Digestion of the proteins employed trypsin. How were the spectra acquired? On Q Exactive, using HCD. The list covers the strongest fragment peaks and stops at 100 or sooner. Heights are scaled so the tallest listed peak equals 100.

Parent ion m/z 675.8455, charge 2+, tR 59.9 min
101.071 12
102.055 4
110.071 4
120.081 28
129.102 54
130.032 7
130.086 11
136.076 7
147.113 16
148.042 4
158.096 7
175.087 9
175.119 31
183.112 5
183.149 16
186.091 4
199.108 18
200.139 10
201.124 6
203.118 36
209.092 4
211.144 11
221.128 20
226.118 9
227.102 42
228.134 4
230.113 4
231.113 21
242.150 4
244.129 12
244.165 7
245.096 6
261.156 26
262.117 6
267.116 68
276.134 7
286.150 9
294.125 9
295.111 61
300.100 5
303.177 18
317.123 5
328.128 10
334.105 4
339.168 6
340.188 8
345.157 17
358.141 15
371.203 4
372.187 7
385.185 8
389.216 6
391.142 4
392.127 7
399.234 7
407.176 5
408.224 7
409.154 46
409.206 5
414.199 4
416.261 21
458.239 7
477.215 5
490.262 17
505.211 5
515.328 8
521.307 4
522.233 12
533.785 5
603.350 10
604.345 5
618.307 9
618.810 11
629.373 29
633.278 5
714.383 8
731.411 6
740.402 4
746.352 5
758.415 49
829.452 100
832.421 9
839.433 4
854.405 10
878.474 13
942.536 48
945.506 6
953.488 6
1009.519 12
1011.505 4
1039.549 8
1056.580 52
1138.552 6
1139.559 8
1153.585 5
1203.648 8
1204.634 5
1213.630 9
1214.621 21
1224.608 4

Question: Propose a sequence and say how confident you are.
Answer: M(ox)FNLAENVLQR (99%)

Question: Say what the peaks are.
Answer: 829.452 is y7, 267.116 is a2, 295.111 is b2, 1056.580 is y9, 758.415 is y6, 942.536 is y8, 409.154 is b3, 175.119 is y1, 629.373 is y5, 120.081 is Imm-F, 416.261 is y3, 231.113 is b2-CH4SO, 303.177 is y2, 345.157 is b3-CH4SO, 522.233 is b4, 101.071 is Imm-Q, 200.139 is internal-NL-CO, 286.150 is y2-NH3, 515.328 is y4, 1203.648 is y10, 1039.549 is y9-NH3, 458.239 is b4-CH4SO, 399.234 is y3-NH3, 392.127 is b3-NH3, 262.117 is internal-FN, 505.211 is b4-NH3, 414.199 is internal-AENV, 740.402 is y6-H2O, 228.134 is internal-NL, 102.055 is Imm-E, 242.150 is internal-LQ, 391.142 is b3-H2O

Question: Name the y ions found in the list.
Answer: y1, y2, y3, y4, y5, y6, y7, y8, y9 and y10.